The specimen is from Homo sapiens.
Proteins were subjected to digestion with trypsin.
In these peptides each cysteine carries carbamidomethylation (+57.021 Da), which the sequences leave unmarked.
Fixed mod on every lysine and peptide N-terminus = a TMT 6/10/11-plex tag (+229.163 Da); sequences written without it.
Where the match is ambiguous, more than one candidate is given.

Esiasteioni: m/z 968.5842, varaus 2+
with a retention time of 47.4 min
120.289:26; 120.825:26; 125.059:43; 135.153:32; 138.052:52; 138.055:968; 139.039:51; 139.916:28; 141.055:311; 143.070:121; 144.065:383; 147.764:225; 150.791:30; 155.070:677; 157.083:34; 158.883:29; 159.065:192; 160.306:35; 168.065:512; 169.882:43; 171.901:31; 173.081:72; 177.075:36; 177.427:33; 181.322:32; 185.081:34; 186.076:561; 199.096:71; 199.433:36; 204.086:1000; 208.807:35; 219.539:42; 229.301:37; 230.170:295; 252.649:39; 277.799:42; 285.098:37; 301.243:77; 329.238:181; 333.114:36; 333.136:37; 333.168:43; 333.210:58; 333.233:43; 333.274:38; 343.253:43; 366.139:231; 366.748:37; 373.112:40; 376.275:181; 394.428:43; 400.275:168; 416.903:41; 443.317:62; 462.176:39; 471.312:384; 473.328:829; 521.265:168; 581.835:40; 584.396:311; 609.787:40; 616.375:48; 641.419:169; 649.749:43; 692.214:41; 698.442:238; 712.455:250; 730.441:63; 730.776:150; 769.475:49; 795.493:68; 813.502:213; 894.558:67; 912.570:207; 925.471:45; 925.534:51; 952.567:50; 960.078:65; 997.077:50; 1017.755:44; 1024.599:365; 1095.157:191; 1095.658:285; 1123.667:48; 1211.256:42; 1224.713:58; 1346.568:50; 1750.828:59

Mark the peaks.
{"376.28": "y1+", "473.33": "y2+", "641.42": "y4+", "698.44": "y5+", "769.48": "y6+", "1024.60": "y9+", "1123.67": "y10+", "1224.71": "y11+", "329.24": "b1+", "400.28": "b2+", "471.31": "b3+", "584.40": "b4+", "712.46": "b5+", "813.50": "b6+", "912.57": "b7+", "795.49": "b6-H2O+", "894.56": "b7-H2O+", "952.57": "b8-NH3+", "301.24": "a1+", "443.32": "a3+", "960.08": "precursor-NH3++", "230.17": "cleaved tag"}

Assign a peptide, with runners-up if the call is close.
VAALQTVGPTAGPAPK
Chance of being right: 99%